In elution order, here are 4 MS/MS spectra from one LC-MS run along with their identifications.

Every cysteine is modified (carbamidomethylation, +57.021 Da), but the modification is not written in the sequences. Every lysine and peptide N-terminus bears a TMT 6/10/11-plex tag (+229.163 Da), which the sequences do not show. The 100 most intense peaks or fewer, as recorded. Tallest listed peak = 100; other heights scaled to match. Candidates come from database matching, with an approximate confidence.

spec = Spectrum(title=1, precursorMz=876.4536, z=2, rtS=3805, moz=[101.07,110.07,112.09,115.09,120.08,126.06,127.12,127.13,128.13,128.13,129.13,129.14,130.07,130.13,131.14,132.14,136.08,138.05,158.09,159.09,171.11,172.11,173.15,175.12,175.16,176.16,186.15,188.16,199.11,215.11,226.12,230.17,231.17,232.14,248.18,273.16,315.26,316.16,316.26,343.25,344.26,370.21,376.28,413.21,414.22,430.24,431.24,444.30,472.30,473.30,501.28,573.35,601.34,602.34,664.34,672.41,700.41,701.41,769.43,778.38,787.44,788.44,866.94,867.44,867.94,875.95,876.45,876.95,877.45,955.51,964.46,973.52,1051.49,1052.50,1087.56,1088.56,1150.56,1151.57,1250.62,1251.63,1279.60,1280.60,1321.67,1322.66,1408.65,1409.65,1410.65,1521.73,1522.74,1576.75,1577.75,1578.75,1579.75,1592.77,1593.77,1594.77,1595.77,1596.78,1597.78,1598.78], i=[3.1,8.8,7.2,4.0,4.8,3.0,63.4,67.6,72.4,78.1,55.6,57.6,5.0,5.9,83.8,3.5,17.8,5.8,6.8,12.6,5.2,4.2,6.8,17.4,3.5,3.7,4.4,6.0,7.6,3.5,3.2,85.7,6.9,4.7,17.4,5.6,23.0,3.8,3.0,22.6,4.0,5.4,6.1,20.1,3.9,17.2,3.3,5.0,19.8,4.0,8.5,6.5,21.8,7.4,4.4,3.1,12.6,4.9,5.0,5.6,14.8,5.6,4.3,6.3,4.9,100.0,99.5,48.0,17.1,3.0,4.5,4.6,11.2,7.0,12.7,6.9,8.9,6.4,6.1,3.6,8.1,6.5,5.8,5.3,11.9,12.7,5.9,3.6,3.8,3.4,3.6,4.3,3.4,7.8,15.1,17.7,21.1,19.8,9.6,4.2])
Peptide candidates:
#1 IEEVSWNYAPTGR with an M+1 precursor | confident, 99%
Protein's organism: Oreochromis niloticus
Order not fixed by the main ion series: P10-T11
Fragment assignments:
175.12	y1
232.14	y2
430.24	y4
501.28	y5
664.34	y6
778.38	y7
964.46	y8
1051.49	y9
1150.56	y10
1279.60	y11
1408.65	y12
343.25	b1
472.30	b2
601.34	b3
700.41	b4
787.44	b5
973.52	b6
1087.56	b7
1250.62	b8
1321.67	b9
158.09	y1-NH3
215.11	y2-NH3
316.16	y3-NH3
413.21	y4-NH3
769.43	b5-H2O
955.51	b6-H2O
315.26	a1
444.30	a2
573.35	a3
672.41	a4
866.94	precursor-H2O^2
867.44	precursor-NH3^2
875.95	precursor^2
171.11	internal PT-CO
199.11	internal PT
112.09	imm R-NH3
136.08	imm Y
159.09	imm W
230.17	cleaved tag
127.12	tag reporter
127.13	tag reporter
128.13	tag reporter
128.13	tag reporter
129.13	tag reporter
129.14	tag reporter
130.13	tag reporter
131.14	tag reporter
132.14	tag reporter+i
231.17	cleaved tag+i
316.26	a1+i
344.26	b1+i
414.22	y4-NH3+i
431.24	y4+i
473.30	b2+i
602.34	b3+i
701.41	b4+i
788.44	b5+i
867.94	precursor-NH3^2+i
876.45	precursor^2+i
876.95	precursor^2+2i
877.45	precursor^2+3i
1052.50	y9+i
1088.56	b7+i
1151.57	y10+i
1251.63	b8+i
1280.60	y11+i
1322.66	b9+i
1409.65	y12+i
1410.65	y12+2i

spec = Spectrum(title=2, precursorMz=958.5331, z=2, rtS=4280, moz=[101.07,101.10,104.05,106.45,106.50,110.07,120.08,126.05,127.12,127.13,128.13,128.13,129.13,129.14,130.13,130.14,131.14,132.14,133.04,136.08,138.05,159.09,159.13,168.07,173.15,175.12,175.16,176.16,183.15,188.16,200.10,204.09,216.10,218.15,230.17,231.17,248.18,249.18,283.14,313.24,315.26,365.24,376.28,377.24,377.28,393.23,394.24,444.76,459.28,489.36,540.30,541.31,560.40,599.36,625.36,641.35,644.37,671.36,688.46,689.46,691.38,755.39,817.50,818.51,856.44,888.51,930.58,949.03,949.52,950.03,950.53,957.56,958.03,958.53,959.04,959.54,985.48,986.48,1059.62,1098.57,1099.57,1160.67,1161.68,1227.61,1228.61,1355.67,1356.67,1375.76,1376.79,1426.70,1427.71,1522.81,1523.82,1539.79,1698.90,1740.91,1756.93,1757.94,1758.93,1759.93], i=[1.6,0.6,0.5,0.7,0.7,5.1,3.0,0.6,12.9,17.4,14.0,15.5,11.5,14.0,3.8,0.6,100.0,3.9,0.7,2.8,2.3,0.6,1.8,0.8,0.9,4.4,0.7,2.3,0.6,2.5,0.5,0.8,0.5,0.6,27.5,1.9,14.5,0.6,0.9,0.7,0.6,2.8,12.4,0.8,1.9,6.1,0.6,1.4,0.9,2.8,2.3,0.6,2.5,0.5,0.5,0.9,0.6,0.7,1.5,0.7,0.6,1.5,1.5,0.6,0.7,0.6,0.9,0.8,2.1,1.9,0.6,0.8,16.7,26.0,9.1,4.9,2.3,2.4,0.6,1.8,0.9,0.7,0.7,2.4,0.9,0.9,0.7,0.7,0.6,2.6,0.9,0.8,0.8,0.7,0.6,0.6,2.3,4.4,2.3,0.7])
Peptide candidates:
#1 YFTNTEIEQAIK with an M+1 precursor | confident, 99%
Protein's organism: Oreochromis niloticus
Order not fixed by the main ion series: none
Fragment assignments:
376.28	y1
489.36	y2
560.40	y3
688.46	y4
817.50	y5
930.58	y6
1059.62	y7
1160.67	y8
1375.76	y10
393.23	b1
540.30	b2
641.35	b3
755.39	b4
856.44	b5
985.48	b6
1098.57	b7
1227.61	b8
1355.67	b9
1426.70	b10
1539.79	b11
365.24	a1
949.03	precursor-H2O^2
949.52	precursor-NH3^2
958.03	precursor^2
101.07	imm Q
120.08	imm F
136.08	imm Y
230.17	cleaved tag
127.12	tag reporter
127.13	tag reporter
128.13	tag reporter
128.13	tag reporter
129.13	tag reporter
129.14	tag reporter
130.13	tag reporter
130.14	tag reporter
131.14	tag reporter
132.14	tag reporter+i
231.17	cleaved tag+i
377.28	y1+i
394.24	b1+i
541.31	b2+i
689.46	y4+i
818.51	y5+i
950.03	precursor-NH3^2+i
950.53	precursor-NH3^2+2i
958.53	precursor^2+i
959.04	precursor^2+2i
959.54	precursor^2+3i
986.48	b6+i
1099.57	b7+i
1161.68	y8+i
1228.61	b8+i
1356.67	b9+i
1427.71	b10+i

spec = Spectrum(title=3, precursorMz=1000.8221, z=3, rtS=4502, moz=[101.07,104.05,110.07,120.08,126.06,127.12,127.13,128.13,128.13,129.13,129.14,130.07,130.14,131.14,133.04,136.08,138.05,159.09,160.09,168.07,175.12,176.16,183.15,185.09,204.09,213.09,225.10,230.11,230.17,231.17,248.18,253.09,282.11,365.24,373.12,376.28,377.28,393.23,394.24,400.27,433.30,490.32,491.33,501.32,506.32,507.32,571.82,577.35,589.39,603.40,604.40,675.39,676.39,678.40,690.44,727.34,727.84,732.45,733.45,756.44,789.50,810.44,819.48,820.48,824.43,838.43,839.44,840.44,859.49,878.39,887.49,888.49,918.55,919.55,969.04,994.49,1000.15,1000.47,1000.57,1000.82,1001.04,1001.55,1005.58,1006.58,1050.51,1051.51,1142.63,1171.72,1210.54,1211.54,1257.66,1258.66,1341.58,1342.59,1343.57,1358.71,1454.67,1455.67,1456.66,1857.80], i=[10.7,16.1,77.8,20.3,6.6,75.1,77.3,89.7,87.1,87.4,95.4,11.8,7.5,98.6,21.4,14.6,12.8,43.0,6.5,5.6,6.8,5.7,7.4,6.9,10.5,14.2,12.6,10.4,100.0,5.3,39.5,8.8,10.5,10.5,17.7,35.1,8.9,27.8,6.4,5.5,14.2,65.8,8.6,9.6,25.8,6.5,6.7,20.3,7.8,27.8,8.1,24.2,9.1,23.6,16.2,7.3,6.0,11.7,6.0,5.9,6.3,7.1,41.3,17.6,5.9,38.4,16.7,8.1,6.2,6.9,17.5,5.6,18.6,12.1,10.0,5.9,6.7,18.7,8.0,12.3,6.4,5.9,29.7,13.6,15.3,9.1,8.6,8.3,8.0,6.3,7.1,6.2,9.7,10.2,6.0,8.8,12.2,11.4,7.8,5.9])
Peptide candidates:
#1 YLATCPDCMLWTDHSVSEIGGK with an M+2 precursor | confident, 99%
Protein's organism: Oreochromis niloticus
Order not fixed by the main ion series: P6-D7
Fragment assignments:
376.28	y1
433.30	y2
490.32	y3
603.40	y4
732.45	y5
819.48	y6
918.55	y7
1005.58	y8
1142.63	y9
571.82	y9^2
1257.66	y10
1358.71	y11
393.23	b1
506.32	b2
577.35	b3
678.40	b4
838.43	b5
1050.51	b7
1210.54	b8
1341.58	b9
1454.67	b10
365.24	a1
810.44	a5
1000.15	precursor^3
185.09	internal PD-CO
213.09	internal PD
225.10	internal HS
253.09	internal DH
373.12	internal CPD
104.05	imm M
110.07	imm H
133.04	imm C(cam)
136.08	imm Y
159.09	imm W
230.17	cleaved tag
127.12	tag reporter
127.13	tag reporter
128.13	tag reporter
128.13	tag reporter
129.13	tag reporter
129.14	tag reporter
130.14	tag reporter
131.14	tag reporter
160.09	imm W+i
231.17	cleaved tag+i
377.28	y1+i
394.24	b1+i
507.32	b2+i
604.40	y4+i
733.45	y5+i
820.48	y6+i
839.44	b5+i
840.44	b5+2i
919.55	y7+i
1006.58	y8+i
1051.51	b7+i
1211.54	b8+i
1258.66	y10+i
1342.59	b9+i
1455.67	b10+i

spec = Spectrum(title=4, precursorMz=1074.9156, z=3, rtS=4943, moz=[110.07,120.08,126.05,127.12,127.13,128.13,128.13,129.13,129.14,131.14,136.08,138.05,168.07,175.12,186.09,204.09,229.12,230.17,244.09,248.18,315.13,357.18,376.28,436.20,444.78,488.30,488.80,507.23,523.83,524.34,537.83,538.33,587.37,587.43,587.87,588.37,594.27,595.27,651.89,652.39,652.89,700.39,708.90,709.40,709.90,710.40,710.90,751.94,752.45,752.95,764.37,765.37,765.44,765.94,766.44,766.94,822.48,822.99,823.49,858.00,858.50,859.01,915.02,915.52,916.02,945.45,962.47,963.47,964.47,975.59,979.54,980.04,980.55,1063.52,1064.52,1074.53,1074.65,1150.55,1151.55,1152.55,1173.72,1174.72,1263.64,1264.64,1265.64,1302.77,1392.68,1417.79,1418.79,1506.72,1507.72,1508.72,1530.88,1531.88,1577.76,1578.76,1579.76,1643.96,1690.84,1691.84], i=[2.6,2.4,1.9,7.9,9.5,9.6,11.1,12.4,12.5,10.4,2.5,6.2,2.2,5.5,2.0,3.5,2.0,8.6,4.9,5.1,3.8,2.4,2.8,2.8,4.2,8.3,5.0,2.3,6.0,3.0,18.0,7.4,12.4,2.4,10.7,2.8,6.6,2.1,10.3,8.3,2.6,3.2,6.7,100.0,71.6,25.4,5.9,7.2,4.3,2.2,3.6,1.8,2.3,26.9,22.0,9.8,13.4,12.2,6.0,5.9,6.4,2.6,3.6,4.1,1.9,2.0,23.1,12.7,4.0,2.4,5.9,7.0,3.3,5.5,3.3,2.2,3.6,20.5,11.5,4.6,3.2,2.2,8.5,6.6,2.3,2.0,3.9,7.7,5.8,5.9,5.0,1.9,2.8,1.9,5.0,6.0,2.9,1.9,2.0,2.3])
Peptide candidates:
#1 KATESVVEDILANEISTPTGISATCR with an M+2 precursor | confident, 99%
Protein's organism: Oreochromis niloticus
Order not fixed by the main ion series: A2-E4, P18-T19, G20-I21, T24-C25
Fragment assignments:
175.12	y1
436.20	y3
507.23	y4
594.27	y5
764.37	y7
962.47	y9
1063.52	y10
1150.55	y11
1263.64	y12
1392.68	y13
1506.72	y14
1577.76	y15
1690.84	y16
587.43	b1
444.78	b4^2
975.59	b5
488.30	b5^2
537.83	b6^2
1173.72	b7
587.37	b7^2
1302.77	b8
651.89	b8^2
1417.79	b9
709.40	b9^2
1530.88	b10
765.94	b10^2
1643.96	b11
822.48	b11^2
858.00	b12^2
915.02	b13^2
979.54	b14^2
945.45	y9-NH3
700.39	b9-H2O^2
186.09	internal AN
229.12	internal VE
244.09	internal NE
315.13	internal ANE
357.18	internal NEI
230.17	cleaved tag
127.12	tag reporter
127.13	tag reporter
128.13	tag reporter
128.13	tag reporter
129.13	tag reporter
129.14	tag reporter
131.14	tag reporter
488.80	b5^2+i
538.33	b6^2+i
587.87	b7^2+i
588.37	b7^2+2i
595.27	y5+i
652.39	b8^2+i
652.89	b8^2+2i
709.90	b9^2+i
710.40	b9^2+2i
710.90	b9^2+3i
765.37	y7+i
766.44	b10^2+i
766.94	b10^2+2i
822.99	b11^2+i
823.49	b11^2+2i
858.50	b12^2+i
859.01	b12^2+2i
915.52	b13^2+i
916.02	b13^2+2i
963.47	y9+i
964.47	y9+2i
980.04	b14^2+i
980.55	b14^2+2i
1064.52	y10+i
1151.55	y11+i
1152.55	y11+2i
1174.72	b7+i
1264.64	y12+i
1265.64	y12+2i
1418.79	b9+i
1507.72	y14+i
1508.72	y14+2i
1531.88	b10+i
1578.76	y15+i
1579.76	y15+2i
1691.84	y16+i

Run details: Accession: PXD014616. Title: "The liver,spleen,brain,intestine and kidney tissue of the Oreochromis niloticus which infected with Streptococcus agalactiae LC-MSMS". Species: Oreochromis niloticus niloticus. Recorded for this sample: fraction: 10. The sample was digested using trypsin. The fragmentation method was HCD, and the measurements were made on Q Exactive.